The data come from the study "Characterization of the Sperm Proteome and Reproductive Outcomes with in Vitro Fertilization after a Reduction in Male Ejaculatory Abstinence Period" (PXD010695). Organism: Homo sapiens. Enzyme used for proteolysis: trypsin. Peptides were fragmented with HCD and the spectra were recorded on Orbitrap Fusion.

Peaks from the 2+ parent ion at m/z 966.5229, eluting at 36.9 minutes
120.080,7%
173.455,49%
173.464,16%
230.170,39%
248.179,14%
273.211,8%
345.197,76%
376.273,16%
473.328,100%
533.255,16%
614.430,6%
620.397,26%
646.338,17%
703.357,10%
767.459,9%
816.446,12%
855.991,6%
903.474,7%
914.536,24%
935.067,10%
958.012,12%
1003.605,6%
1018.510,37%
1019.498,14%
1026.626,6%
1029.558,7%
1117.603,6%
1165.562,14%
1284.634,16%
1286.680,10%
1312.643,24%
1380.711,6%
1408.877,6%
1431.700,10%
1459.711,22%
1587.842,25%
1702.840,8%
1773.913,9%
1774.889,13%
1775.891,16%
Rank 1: [+229.1629]-N[+0.9840]GMIGLSDFFFPK[+229.1629] (prob. 0.99)
Mods: a TMT 6/10/11-plex tag on the N-terminus, deamidation on N1 and a TMT 6/10/11-plex tag on K13 | Molecular formula: C86[13C]8H140N16[15N]2O23S | Calculated monoisotopic mass: 1931.0269 Da | Explained intensity: 69% | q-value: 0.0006 | Protein: Ropporin-1-like protein (ROPN1L, Q96C74)
Matched peaks:
y2	473.328
b1	345.197
whole tag	230.170
b8	1018.510
y3	620.397
y12	1587.842
y5	914.536
b10	1312.643
b11	1459.711
b4	646.338
y1	376.273
b3	533.255
b9	1165.562
prec-NH3^2	958.012
b6	816.446
b5	703.357
y9	1286.680
y4	767.459
imm(F)	120.080
y6	1029.558
b7	903.474